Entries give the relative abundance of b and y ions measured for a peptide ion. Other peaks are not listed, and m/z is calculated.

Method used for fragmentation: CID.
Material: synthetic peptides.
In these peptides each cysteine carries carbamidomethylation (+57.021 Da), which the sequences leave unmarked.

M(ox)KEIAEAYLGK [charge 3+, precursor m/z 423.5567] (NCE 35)
pk 147.113 2 y1
pk 204.134 33 y2
pk 240.644 9 y4^2+
pk 259.636 2 b4^2+
pk 276.138 17 b2
pk 295.154 38 b5^2+
pk 317.218 36 y3
pk 340.684 14 y6^2+
pk 359.676 87 b6^2+
pk 376.203 14 y7^2+
pk 395.194 63 b7^2+
pk 405.180 6 b3
pk 476.726 21 b8^2+
pk 480.282 77 y4
pk 497.266 1 y9^2+
pk 518.264 30 b4
pk 533.268 11 b9^2+
pk 551.319 100 y5
pk 561.314 4 y10^2+
pk 561.779 6 b10^2+
pk 589.301 43 b5
pk 680.361 70 y6
pk 718.344 16 b6
pk 751.398 5 y7
pk 789.381 8 b7
pk 952.444 2 b8

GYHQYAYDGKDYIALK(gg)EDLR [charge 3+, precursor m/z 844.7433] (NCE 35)
pk 266.640 2 y4^2+
pk 288.203 45 y2
pk 358.151 11 b3
pk 387.709 3 y5^2+
pk 403.230 6 y3
pk 444.251 3 y6^2+
pk 479.769 6 y7^2+
pk 486.210 13 b4
pk 532.273 20 y4
pk 536.311 4 y8^2+
pk 592.262 1 b10^2+
pk 617.843 6 y9^2+
pk 649.273 30 b5
pk 675.357 3 y10^2+
pk 720.310 19 b6
pk 731.307 21 b12^2+
pk 739.404 2 y11^2+
pk 767.915 30 y12^2+
pk 774.410 51 y5
pk 787.849 48 b13^2+
pk 823.368 44 b14^2+
pk 825.428 14 y13^2+
pk 879.910 22 b15^2+
pk 883.373 14 b7
pk 887.495 36 y6
pk 906.960 11 y14^2+
pk 942.479 21 y15^2+
pk 958.532 58 y7
pk 998.400 24 b8
pk 1000.979 27 b16^2+
pk 1024.010 52 y16^2+
pk 1055.422 6 b9
pk 1065.500 7 b17^2+
pk 1071.616 15 y8
pk 1088.039 10 y17^2+
pk 1123.013 100 b18^2+
pk 1156.569 6 y18^2+
pk 1183.517 5 b10
pk 1234.679 7 y9
pk 1238.101 1 y19^2+
pk 1298.544 3 b11
pk 1349.706 7 y10
pk 1461.607 2 b12
pk 1534.822 1 y12
pk 1574.691 4 b13
pk 1645.728 3 b14
pk 1758.812 1 b15

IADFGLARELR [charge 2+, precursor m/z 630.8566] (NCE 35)
pk 288.203 29 y2
pk 300.155 2 b3
pk 407.748 1 y7^2+
pk 417.246 2 y3
pk 481.283 100 y8^2+
pk 538.796 6 y9^2+
pk 574.315 2 y10^2+
pk 844.468 2 b8
pk 973.510 32 b9
pk 1086.594 5 b10

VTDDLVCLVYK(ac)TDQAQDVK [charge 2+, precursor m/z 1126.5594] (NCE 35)
pk 361.208 3 y3
pk 431.177 2 b4
pk 489.267 4 y4
pk 537.775 1 y9^2+
pk 544.261 4 b5
pk 560.304 8 y5
pk 643.330 9 b6
pk 674.844 1 b11^2+
pk 688.362 8 y6
pk 782.882 3 b13^2+
pk 803.360 26 b7
pk 805.398 2 y13^2+
pk 846.911 2 b14^2+
pk 854.932 2 y14^2+
pk 882.430 6 b15^2+
pk 904.437 51 y8
pk 911.474 3 y15^2+
pk 916.444 21 b8
pk 946.459 2 b16^2+
pk 968.988 3 y16^2+
pk 1003.972 7 b17^2+
pk 1015.513 42 b9
pk 1026.501 3 y17^2+
pk 1053.507 11 b18^2+
pk 1074.543 40 y9
pk 1077.025 5 y18^2+
pk 1178.576 15 b10
pk 1237.606 100 y10
pk 1336.674 27 y11
pk 1348.682 27 b11
pk 1449.758 23 y12
pk 1564.756 5 b13
pk 1609.789 36 y13
pk 1692.815 9 b14
pk 1708.857 8 y14
pk 1763.852 9 b15
pk 1821.942 1 y15
pk 1891.911 8 b16

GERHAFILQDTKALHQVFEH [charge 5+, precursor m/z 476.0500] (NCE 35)
pk 156.077 7 y1
pk 233.450 1 b6^3+
pk 240.619 2 b4^2+
pk 266.132 1 y4^2+
pk 276.138 5 b5^2+
pk 285.119 1 y2
pk 330.161 3 y5^2+
pk 343.172 2 b3
pk 349.672 8 b6^2+
pk 370.201 2 y9^3+
pk 389.868 5 b10^3+
pk 398.690 34 y6^2+
pk 403.884 100 y10^3+
pk 406.214 8 b7^2+
pk 423.551 5 b11^3+
pk 432.188 13 y3
pk 442.226 2 y11^3+
pk 455.233 5 y7^2+
pk 462.756 30 b8^2+
pk 466.249 3 b12^3+
pk 480.231 2 b4
pk 484.913 2 y12^3+
pk 490.751 10 y8^2+
pk 522.607 8 y13^3+
pk 526.785 7 b9^2+
pk 527.623 9 b14^3+
pk 531.256 10 y4
pk 551.268 8 b5
pk 554.799 8 y9^2+
pk 560.302 17 y14^3+
pk 573.309 19 b15^3+
pk 584.299 71 b10^2+
pk 605.322 9 y10^2+
pk 609.325 5 y15^3+
pk 615.995 3 b16^3+
pk 633.004 2 y16^3+
pk 634.823 2 b11^2+
pk 649.018 2 b17^3+
pk 659.315 7 y5
pk 662.836 2 y11^2+
pk 698.337 6 b6
pk 726.865 2 y12^2+
pk 734.389 2 b13^2+
pk 783.407 3 y13^2+
pk 796.374 5 y6
pk 811.421 6 b7
pk 924.505 2 b8

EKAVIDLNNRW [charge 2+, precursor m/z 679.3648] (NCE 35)
pk 258.145 18 b2
pk 329.182 12 b3
pk 361.198 3 y2
pk 428.250 15 b4
pk 442.248 3 b8^2+
pk 475.241 9 y3
pk 541.334 12 b5
pk 577.320 36 b10^2+
pk 589.284 27 y4
pk 614.844 21 y10^2+
pk 656.361 45 b6
pk 702.368 52 y5
pk 769.445 6 b7
pk 817.395 100 y6
pk 883.488 3 b8
pk 930.479 100 y7
pk 1029.548 30 y8
pk 1100.585 45 y9

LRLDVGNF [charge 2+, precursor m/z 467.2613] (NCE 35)
pk 166.086 40 y1
pk 270.192 11 b2
pk 280.129 11 y2
pk 299.190 2 b5^2+
pk 337.151 22 y3
pk 384.722 49 b7^2+
pk 410.719 11 y7^2+
pk 436.219 31 y4
pk 498.303 18 b4
pk 597.372 56 b5
pk 654.393 18 b6
pk 664.330 27 y6
pk 768.436 100 b7
pk 820.431 4 y7

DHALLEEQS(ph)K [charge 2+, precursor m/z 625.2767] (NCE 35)
pk 253.093 52 b2
pk 314.111 2 y2
pk 324.130 50 b3
pk 350.631 2 y5^2+
pk 437.214 34 b4
pk 442.170 2 y3
pk 550.298 72 b5
pk 567.763 100 y9^2+
pk 571.212 7 y4
pk 679.341 21 b6
pk 700.255 18 y5
pk 808.384 10 b7
pk 813.339 36 y6
pk 926.423 29 y7
pk 936.442 8 b8
pk 997.460 45 y8

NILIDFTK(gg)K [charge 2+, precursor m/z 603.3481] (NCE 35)
pk 228.134 27 b2
pk 341.218 81 b3
pk 376.701 10 y5^2+
pk 389.251 25 y2
pk 433.243 7 y6^2+
pk 454.302 30 b4
pk 489.785 20 y7^2+
pk 490.298 20 y3
pk 530.295 7 b8^2+
pk 546.327 50 y8^2+
pk 569.329 19 b5
pk 637.367 25 y4
pk 716.398 14 b6
pk 752.394 100 y5
pk 817.445 29 b7
pk 865.478 83 y6
pk 978.562 92 y7
pk 1059.583 15 b8

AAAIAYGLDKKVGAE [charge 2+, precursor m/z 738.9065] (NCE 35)
pk 214.119 7 b3
pk 219.098 2 y2
pk 276.119 3 y3
pk 327.203 14 b4
pk 373.706 3 y7^2+
pk 375.187 9 y4
pk 398.240 16 b5
pk 458.759 4 y9^2+
pk 503.282 25 y5
pk 540.290 14 y10^2+
pk 551.816 2 b11^2+
pk 561.303 18 b6
pk 575.809 41 y11^2+
pk 601.351 26 b12^2+
pk 618.325 15 b7
pk 629.861 16 b13^2+
pk 631.377 73 y6
pk 632.351 60 y12^2+
pk 665.380 23 b14^2+
pk 667.869 43 y13^2+
pk 703.388 13 y14^2+
pk 731.409 2 b8
pk 746.404 14 y7
pk 846.436 21 b9
pk 859.488 18 y8
pk 916.510 100 y9
pk 974.531 7 b10
pk 1079.573 78 y10
pk 1102.625 28 b11
pk 1150.610 64 y11
pk 1201.694 11 b12
pk 1258.715 6 b13
pk 1263.694 5 y12
pk 1329.753 2 b14
pk 1334.731 2 y13

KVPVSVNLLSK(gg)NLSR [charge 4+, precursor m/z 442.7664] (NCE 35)
pk 175.119 1 y1
pk 212.650 1 b4^2+
pk 228.171 14 b2
pk 244.477 1 y5^3+
pk 245.143 2 y4^2+
pk 256.166 3 b5^2+
pk 262.151 21 y2
pk 305.700 10 b6^2+
pk 311.182 3 y7^3+
pk 325.223 2 b3
pk 348.877 5 y8^3+
pk 362.721 13 b7^2+
pk 366.212 8 y5^2+
pk 375.235 9 y3
pk 386.891 33 y9^3+
pk 409.728 54 y6^2+
pk 419.263 35 b8^2+
pk 419.914 44 y10^3+
pk 424.292 13 b4
pk 427.263 6 b11^3+
pk 465.277 2 b12^3+
pk 466.270 100 y7^2+
pk 475.805 15 b9^2+
pk 481.947 2 y12^3+
pk 489.278 12 y4
pk 502.972 22 b13^3+
pk 511.324 21 b5
pk 514.298 17 y13^3+
pk 519.321 4 b10^2+
pk 522.812 23 y8^2+
pk 531.982 17 b14^3+
pk 547.321 3 y14^3+
pk 579.833 80 y9^2+
pk 610.392 13 b6
pk 629.367 6 y10^2+
pk 640.390 4 b11^2+
pk 672.883 6 y11^2+
pk 697.412 9 b12^2+
pk 724.435 10 b7
pk 818.448 1 y6
pk 837.519 2 b8